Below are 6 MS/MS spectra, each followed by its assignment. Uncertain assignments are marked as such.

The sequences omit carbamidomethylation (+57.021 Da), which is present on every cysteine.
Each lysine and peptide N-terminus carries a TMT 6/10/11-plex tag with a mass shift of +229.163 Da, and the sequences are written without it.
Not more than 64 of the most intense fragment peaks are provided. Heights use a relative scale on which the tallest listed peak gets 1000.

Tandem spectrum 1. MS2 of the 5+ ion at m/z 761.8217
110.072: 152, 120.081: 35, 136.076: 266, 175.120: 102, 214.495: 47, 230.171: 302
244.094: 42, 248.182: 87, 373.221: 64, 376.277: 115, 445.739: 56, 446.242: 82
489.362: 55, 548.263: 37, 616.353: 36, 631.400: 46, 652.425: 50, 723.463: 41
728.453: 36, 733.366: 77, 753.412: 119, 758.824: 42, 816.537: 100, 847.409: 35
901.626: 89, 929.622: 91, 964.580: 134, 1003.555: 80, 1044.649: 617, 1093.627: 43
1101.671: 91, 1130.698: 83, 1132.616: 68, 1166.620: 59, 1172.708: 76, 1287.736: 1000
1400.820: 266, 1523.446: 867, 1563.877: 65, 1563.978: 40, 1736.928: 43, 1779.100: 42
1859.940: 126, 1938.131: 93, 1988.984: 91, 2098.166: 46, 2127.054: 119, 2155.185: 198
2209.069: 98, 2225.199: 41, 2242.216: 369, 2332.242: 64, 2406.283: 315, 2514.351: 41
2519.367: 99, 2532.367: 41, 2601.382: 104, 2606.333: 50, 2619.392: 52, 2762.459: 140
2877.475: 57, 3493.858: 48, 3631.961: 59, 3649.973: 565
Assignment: AKASLN(+0.98)GADIYSGCCTLKIEYAKPTR
Certainty: almost certain, 99%
Theoretical neutral mass: 3804.0725 Da; Precursor error: -0.1 ppm
Assignments: 175.120 y_1 | 373.221 y_3 | 964.580 y_6 | 1093.627 y_7 | 1563.978 y_9 | 1938.131 y_12 | 2098.166 y_13 | 2155.185 y_14 | 2242.216 y_15 | 816.537 b_4 | 929.622 b_5 | 1044.649 b_6 | 1101.671 b_7 | 1172.708 b_8 | 1287.736 b_9 | 1400.820 b_10 | 1563.877 b_11 | 2225.199 y_15-NH3 | 901.626 a_5 | 244.094 N(+0.98)GA internal | 136.076 imm. Y | 230.171 tag ion

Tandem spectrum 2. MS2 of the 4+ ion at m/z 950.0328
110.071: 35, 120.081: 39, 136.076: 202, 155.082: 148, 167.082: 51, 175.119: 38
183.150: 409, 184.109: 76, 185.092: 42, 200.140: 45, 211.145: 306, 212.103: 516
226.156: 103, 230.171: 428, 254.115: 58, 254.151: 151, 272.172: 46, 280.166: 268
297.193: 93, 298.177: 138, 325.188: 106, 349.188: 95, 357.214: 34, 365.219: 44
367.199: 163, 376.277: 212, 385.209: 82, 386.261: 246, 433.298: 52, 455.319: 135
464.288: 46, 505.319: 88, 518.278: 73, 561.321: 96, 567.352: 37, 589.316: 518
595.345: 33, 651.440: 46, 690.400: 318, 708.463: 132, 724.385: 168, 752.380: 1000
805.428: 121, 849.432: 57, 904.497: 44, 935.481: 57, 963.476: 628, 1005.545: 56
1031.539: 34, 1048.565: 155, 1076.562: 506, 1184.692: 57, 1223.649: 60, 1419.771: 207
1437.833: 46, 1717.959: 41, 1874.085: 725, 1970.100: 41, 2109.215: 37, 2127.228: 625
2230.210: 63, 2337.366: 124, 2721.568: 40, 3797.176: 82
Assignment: SSGGAYPNIPLSSPLPGVPKPVFATVDGQEK
Certainty: almost certain, 99%
Theoretical neutral mass: 3796.1020 Da; Precursor error: +0.0 ppm
Assignments: 376.277 y_1 | 505.319 y_2 | 690.400 y_4 | 805.428 y_5 | 904.497 y_6 | 1005.545 y_7 | 1223.649 y_9 | 1419.771 y_11 | 1874.085 y_13 | 2127.228 y_16 | 2337.366 y_18 | 518.278 b_4 | 589.316 b_5 | 752.380 b_6 | 849.432 b_7 | 963.476 b_8 | 1076.562 b_9 | 2721.568 b_23 | 2109.215 y_16-H2O | 561.321 a_5 | 724.385 a_6 | 935.481 a_8 | 1048.565 a_9 | 155.082 PG internal | 167.082 SP-H2O internal | 183.150 IP-CO internal | 184.109 PN-CO internal | 185.092 SP internal | 211.145 IP internal | 212.103 PN internal | 254.151 PGV internal | 280.166 PLS-H2O internal | 298.177 PLS internal | 325.188 PNI internal | 365.219 PLPG internal | 385.209 PLSS internal | 455.319 PK internal | 464.288 PLPGV internal | 595.345 PLSSPL internal | 651.440 VPKP internal | 708.463 PGVPK internal | 120.081 imm. F | 136.076 imm. Y | 230.171 tag ion

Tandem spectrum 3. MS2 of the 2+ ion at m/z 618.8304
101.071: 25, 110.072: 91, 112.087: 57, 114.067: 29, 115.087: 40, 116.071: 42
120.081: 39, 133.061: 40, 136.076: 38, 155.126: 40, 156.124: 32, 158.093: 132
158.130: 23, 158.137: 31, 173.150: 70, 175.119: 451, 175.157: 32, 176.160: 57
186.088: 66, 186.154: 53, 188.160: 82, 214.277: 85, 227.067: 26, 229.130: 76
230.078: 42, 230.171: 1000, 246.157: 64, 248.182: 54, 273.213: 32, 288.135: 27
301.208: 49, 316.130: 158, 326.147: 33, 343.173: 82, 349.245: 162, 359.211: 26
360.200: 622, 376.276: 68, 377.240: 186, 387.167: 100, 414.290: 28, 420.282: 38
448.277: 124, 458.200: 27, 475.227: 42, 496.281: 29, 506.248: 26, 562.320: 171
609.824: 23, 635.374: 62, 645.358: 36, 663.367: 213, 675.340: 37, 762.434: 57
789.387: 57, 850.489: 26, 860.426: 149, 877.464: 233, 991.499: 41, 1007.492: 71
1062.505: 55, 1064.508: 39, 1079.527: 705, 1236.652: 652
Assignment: FANTVDNAR
Certainty: almost certain, 99%
Theoretical neutral mass: 1235.6461 Da; Precursor error: +0.1 ppm
Assignments: 175.119 y_1 | 246.157 y_2 | 360.200 y_3 | 475.227 y_4 | 675.340 y_6 | 789.387 y_7 | 860.426 y_8 | 377.240 b_1 | 448.277 b_2 | 562.320 b_3 | 663.367 b_4 | 762.434 b_5 | 877.464 b_6 | 991.499 b_7 | 158.093 y_1-NH3 | 229.130 y_2-NH3 | 343.173 y_3-NH3 | 458.200 y_4-NH3 | 645.358 b_4-H2O | 349.245 a_1 | 420.282 a_2 | 635.374 a_4 | 609.824 precursor-H2O++ | 1236.652 precursor | 186.088 AN internal | 230.078 DN internal | 112.087 imm. R-NH3 | 120.081 imm. F | 230.171 tag ion

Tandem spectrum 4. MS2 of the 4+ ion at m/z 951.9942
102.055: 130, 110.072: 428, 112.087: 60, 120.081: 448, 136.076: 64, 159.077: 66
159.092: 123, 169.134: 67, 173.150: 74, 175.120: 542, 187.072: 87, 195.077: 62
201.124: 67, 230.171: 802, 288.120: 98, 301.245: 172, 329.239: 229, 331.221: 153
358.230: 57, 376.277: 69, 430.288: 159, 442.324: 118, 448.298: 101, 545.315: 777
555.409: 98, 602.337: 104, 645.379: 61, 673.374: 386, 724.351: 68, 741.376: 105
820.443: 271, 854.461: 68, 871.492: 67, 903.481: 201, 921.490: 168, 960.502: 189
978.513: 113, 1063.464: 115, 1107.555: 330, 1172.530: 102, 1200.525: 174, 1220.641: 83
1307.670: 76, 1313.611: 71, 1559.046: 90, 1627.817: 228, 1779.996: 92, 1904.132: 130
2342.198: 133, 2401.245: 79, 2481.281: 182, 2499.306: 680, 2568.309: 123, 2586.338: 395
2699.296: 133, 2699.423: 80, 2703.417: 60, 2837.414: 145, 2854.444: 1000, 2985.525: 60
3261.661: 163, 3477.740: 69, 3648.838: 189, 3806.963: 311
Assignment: VTN(+0.98)GAFTGEISPGMIKDCGATWVVLGHSERR
Certainty: almost certain, 99%
Theoretical neutral mass: 3803.9493 Da; Precursor error: -0.4 ppm
Assignments: 175.120 y_1 | 331.221 y_2 | 741.376 y_6 | 854.461 y_7 | 1627.817 y_14 | 2401.245 y_19 | 2985.525 y_25 | 329.239 b_1 | 430.288 b_2 | 545.315 b_3 | 602.337 b_4 | 673.374 b_5 | 820.443 b_6 | 921.490 b_7 | 978.513 b_8 | 1107.555 b_9 | 1220.641 b_10 | 1307.670 b_11 | 724.351 y_6-NH3 | 2481.281 y_20-NH3 | 2568.309 y_21-NH3 | 903.481 b_7-H2O | 960.502 b_8-H2O | 301.245 a_1 | 645.379 a_5 | 159.077 TG internal | 187.072 GE internal | 201.124 IS internal | 288.120 TGE internal | 871.492 PGMIKD internal | 102.055 imm. E | 110.072 imm. H | 112.087 imm. R-NH3 | 120.081 imm. F | 159.092 imm. W | 230.171 tag ion

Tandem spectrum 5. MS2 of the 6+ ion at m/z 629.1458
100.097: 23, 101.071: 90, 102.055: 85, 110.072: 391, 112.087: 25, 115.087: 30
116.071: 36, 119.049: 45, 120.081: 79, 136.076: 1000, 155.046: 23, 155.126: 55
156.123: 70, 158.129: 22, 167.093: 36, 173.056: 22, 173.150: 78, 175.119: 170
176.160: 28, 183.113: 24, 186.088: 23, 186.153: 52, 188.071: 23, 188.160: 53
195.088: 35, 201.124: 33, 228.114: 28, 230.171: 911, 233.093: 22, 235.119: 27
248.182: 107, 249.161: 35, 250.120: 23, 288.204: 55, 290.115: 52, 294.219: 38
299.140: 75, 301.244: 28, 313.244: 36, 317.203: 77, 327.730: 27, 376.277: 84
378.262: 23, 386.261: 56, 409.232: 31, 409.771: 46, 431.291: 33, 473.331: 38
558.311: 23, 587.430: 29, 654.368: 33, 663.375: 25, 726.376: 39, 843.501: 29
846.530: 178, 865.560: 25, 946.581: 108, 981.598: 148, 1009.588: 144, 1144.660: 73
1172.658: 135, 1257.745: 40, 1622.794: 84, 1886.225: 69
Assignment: KVCYYYDGDIGNYYYGQGHPMKPHR via the M+1 peak
Certainty: about even, 40%
Competing matches: KVCYYYDGDIGN(+0.98)YYYGQGHPMKPHR (less likely, 30%); KVCYYYDGDIGNYYYGQ(+0.98)GHPMKPHR (less likely, 10%); anything else (less likely, 20%)
Assignments for the leading candidate: 175.119 y_1 | 409.232 y_3 | 587.430 b_1 | 294.219 b_1++ | 846.530 b_3 | 1009.588 b_4 | 1172.658 b_5 | 1622.794 b_9 | 981.598 a_4 | 1144.660 a_5 | 101.071 imm. Q | 110.072 imm. H | 112.087 imm. R-NH3 | 136.076 imm. Y | 230.171 tag ion

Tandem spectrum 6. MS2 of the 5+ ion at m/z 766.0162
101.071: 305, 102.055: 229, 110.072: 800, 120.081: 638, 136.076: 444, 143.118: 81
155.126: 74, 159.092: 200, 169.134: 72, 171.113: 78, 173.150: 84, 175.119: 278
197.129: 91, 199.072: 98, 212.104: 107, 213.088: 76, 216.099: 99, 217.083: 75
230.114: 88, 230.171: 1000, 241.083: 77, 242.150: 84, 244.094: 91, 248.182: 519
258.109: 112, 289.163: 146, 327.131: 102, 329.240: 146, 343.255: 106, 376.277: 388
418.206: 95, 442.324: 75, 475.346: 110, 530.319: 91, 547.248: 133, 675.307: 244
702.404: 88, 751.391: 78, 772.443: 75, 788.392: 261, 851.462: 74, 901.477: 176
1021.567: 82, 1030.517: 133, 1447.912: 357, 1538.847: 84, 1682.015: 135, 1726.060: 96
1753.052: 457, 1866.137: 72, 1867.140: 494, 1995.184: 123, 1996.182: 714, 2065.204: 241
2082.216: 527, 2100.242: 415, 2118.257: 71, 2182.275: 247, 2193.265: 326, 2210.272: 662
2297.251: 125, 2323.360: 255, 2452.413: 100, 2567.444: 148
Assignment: SSKLTKDFSALESQLQDTQELLQEENR via the M+1 peak
Certainty: almost certain, 98%
Theoretical neutral mass: 3824.0412 Da
Assignments: 175.119 y_1 | 289.163 y_2 | 418.206 y_3 | 547.248 y_4 | 675.307 y_5 | 788.392 y_6 | 901.477 y_7 | 1030.517 y_8 | 1447.912 b_7 | 1682.015 b_9 | 1753.052 b_10 | 1866.137 b_11 | 1995.184 b_12 | 2082.216 b_13 | 2210.272 b_14 | 2323.360 b_15 | 2182.275 a_14 | 101.071 imm. Q | 102.055 imm. E | 120.081 imm. F | 230.171 tag ion | 1867.140 b_11 M+1 | 1996.182 b_12 M+1

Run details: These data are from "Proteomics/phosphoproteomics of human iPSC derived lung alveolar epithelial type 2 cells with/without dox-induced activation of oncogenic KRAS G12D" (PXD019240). The material is from Homo sapiens. Protein digestion was performed with trypsin. These spectra were measured on Q Exactive HF-X. The software merged each recognised isotope cluster into one peak at charge 1.